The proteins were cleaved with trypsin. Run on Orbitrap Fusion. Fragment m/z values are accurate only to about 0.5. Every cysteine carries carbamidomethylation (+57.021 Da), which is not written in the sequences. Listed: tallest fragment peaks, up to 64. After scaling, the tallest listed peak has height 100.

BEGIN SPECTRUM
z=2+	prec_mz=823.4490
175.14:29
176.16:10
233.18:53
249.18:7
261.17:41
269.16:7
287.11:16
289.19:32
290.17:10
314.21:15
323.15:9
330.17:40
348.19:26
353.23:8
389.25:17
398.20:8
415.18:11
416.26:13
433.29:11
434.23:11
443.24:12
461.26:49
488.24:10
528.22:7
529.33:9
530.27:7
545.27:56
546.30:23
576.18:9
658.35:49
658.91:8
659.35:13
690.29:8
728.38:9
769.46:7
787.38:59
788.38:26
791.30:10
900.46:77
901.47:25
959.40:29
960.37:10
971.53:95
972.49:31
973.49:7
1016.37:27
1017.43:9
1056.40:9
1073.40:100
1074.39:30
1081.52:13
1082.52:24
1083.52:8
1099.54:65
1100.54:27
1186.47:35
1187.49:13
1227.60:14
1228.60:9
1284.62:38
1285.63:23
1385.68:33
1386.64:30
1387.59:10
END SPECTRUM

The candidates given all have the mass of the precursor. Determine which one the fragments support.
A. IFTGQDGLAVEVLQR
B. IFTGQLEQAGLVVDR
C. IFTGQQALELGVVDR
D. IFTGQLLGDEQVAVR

It is C, IFTGQQALELGVVDR.

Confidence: 99%
Ions assigned:
175.14	y1
233.18	a2
261.17	b2
389.25	y3
488.24	y4
528.22	y5-NH3
529.33	b5-H2O
545.27	y5
546.30	y5 M+1
658.35	y6
728.38	b7-H2O
769.46	y7-H2O
787.38	y7
788.38	y7 M+1
900.46	y8
901.47	y8 M+1
971.53	y9
972.49	y9 M+1
1081.52	y10-H2O
1082.52	y10-NH3
1099.54	y10
1100.54	y10 M+1
1227.60	y11
1228.60	y11 M+1
1284.62	y12
1285.63	y12 M+1
1385.68	y13
1386.64	y13 M+1